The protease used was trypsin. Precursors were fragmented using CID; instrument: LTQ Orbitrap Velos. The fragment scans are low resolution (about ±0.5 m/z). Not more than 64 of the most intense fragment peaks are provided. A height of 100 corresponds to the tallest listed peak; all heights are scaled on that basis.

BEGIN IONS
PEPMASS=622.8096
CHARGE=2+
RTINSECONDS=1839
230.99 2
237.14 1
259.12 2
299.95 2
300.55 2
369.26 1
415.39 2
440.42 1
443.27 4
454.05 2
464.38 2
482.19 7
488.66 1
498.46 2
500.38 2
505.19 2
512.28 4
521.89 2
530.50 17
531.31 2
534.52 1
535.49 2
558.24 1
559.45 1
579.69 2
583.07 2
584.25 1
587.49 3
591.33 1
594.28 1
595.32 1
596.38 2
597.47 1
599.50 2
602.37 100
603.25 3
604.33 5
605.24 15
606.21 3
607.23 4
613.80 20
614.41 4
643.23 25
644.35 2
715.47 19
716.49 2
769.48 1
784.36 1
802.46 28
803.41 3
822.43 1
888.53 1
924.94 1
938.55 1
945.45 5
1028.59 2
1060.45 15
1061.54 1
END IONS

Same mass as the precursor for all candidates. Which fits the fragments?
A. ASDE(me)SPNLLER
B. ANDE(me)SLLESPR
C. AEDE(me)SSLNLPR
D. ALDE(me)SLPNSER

Final answer: D, ALDE(me)SLPNSER. b and y ions matched to peaks: 4 for A, 5 for B, 1 for C and 11 for D.

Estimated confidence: fairly confident, 90%
Peak assignments:
a4	415.39
b4	443.27
b5-H2O	512.28
y9-H2O++	521.89
b5	530.50
b5 M+1	531.31
y10++	587.49
y5	602.37
y5 M+1	603.25
p-H2O++	613.80
b6	643.23
b6 M+1	644.35
y6	715.47
y6 M+1	716.49
y7	802.46
y7 M+1	803.41
y8	945.45
y9	1060.45
y9 M+1	1061.54